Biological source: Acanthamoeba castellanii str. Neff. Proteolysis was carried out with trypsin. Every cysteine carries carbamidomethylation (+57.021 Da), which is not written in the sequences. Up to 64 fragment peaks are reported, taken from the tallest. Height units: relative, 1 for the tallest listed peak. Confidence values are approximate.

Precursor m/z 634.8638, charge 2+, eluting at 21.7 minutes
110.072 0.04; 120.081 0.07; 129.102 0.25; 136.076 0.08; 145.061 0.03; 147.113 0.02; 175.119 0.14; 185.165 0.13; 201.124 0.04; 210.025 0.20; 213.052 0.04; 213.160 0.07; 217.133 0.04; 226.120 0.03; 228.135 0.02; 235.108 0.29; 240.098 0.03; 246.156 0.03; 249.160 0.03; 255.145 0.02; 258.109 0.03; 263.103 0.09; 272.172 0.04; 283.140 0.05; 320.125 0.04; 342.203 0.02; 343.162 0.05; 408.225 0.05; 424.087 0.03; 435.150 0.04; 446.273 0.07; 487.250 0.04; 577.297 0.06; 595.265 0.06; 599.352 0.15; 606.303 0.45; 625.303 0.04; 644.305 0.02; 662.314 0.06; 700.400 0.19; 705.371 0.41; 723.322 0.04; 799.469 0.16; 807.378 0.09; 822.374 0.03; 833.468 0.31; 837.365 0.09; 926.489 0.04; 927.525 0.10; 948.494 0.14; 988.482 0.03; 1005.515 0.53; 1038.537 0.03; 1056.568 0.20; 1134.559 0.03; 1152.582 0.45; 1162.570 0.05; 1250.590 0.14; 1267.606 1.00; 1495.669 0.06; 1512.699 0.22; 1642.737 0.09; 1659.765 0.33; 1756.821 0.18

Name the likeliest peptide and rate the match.
VIEQVTPVVER, probability 0.99

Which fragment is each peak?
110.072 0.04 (?); 120.081 0.07 (?); 129.102 0.25 (?); 136.076 0.08 (?); 145.061 0.03 (?); 147.113 0.02 (?); 175.119 0.14 (y1); 185.165 0.13 (a2); 201.124 0.04 (?); 210.025 0.20 (?); 213.052 0.04 (?); 213.160 0.07 (b2); 217.133 0.04 (?); 226.120 0.03 (?); 228.135 0.02 (?); 235.108 0.29 (?); 240.098 0.03 (?); 246.156 0.03 (?); 249.160 0.03 (?); 255.145 0.02 (?); 258.109 0.03 (?); 263.103 0.09 (?); 272.172 0.04 (?); 283.140 0.05 (?); 320.125 0.04 (?); 342.203 0.02 (b3); 343.162 0.05 (?); 408.225 0.05 (?); 424.087 0.03 (?); 435.150 0.04 (?); 446.273 0.07 (?); 487.250 0.04 (?); 577.297 0.06 (?); 595.265 0.06 (?); 599.352 0.15 (y5); 606.303 0.45 (?); 625.303 0.04 (?); 644.305 0.02 (?); 662.314 0.06 (?); 700.400 0.19 (y6); 705.371 0.41 (?); 723.322 0.04 (?); 799.469 0.16 (y7); 807.378 0.09 (?); 822.374 0.03 (?); 833.468 0.31 (?); 837.365 0.09 (?); 926.489 0.04 (?); 927.525 0.10 (y8); 948.494 0.14 (?); 988.482 0.03 (?); 1005.515 0.53 (?); 1038.537 0.03 (?); 1056.568 0.20 (y9); 1134.559 0.03 (?); 1152.582 0.45 (?); 1162.570 0.05 (?); 1250.590 0.14 (?); 1267.606 1.00 (?); 1495.669 0.06 (?); 1512.699 0.22 (?); 1642.737 0.09 (?); 1659.765 0.33 (?); 1756.821 0.18 (?)